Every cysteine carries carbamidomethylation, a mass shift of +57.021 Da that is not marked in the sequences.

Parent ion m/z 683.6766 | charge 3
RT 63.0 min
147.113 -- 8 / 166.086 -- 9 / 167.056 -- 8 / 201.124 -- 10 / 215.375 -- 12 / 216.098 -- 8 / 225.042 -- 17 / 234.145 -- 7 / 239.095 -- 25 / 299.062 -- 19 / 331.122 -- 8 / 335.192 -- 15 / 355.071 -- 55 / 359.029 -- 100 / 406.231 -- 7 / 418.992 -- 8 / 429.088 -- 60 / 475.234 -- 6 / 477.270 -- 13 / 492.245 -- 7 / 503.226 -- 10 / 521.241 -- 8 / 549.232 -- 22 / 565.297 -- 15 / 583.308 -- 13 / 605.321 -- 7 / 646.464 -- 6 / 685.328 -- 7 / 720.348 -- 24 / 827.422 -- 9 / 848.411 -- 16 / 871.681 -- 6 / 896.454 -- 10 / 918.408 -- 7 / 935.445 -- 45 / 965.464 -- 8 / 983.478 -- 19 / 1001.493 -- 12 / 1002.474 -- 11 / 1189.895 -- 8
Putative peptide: LPSPTSPFSSLSQDQAATSK
P(correct): 0.99
PTMs: none
Elemental formula: C88H141N23O33
Share of listed intensity explained: 36%
Cleavages seen: 13 of 19
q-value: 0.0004
Protein: LIM domain only protein 7 (LMO7, Q8WWI1)
Protein positions: 986-1005
Taxon: Homo sapiens
Neutral mass: 2048.008 Da
Residues whose order the peaks leave open: L1-S6
Labelled peaks:
147.113 -- 8 [y1] / 166.086 -- 9 [unassigned] / 167.056 -- 8 [unassigned] / 201.124 -- 10 [unassigned] / 215.375 -- 12 [unassigned] / 216.098 -- 8 [unassigned] / 225.042 -- 17 [unassigned] / 234.145 -- 7 [y2] / 239.095 -- 25 [unassigned] / 299.062 -- 19 [unassigned] / 331.122 -- 8 [int SQD] / 335.192 -- 15 [y3] / 355.071 -- 55 [unassigned] / 359.029 -- 100 [unassigned] / 406.231 -- 7 [y4] / 418.992 -- 8 [unassigned] / 429.088 -- 60 [unassigned] / 475.234 -- 6 [unassigned] / 477.270 -- 13 [y5] / 492.245 -- 7 [unassigned] / 503.226 -- 10 [unassigned] / 521.241 -- 8 [unassigned] / 549.232 -- 22 [unassigned] / 565.297 -- 15 [b6-H2O] / 583.308 -- 13 [b6] / 605.321 -- 7 [y6] / 646.464 -- 6 [unassigned] / 685.328 -- 7 [y13 2+] / 720.348 -- 24 [y7] / 827.422 -- 9 [b8] / 848.411 -- 16 [y8] / 871.681 -- 6 [unassigned] / 896.454 -- 10 [b9-H2O] / 918.408 -- 7 [y9-NH3] / 935.445 -- 45 [y9] / 965.464 -- 8 [unassigned] / 983.478 -- 19 [b10-H2O] / 1001.493 -- 12 [b10] / 1002.474 -- 11 [unassigned] / 1189.895 -- 8 [unassigned]

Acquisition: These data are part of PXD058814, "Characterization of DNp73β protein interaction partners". Derived from Homo sapiens. The sample: strain: Saos-2; material: cells; genotype: adenoviral overexpression of DNp73beta; extract: co-immunoprecipitate. For digestion, trypsin was used. MS2 spectra: HCD, acquired on Q Exactive HF.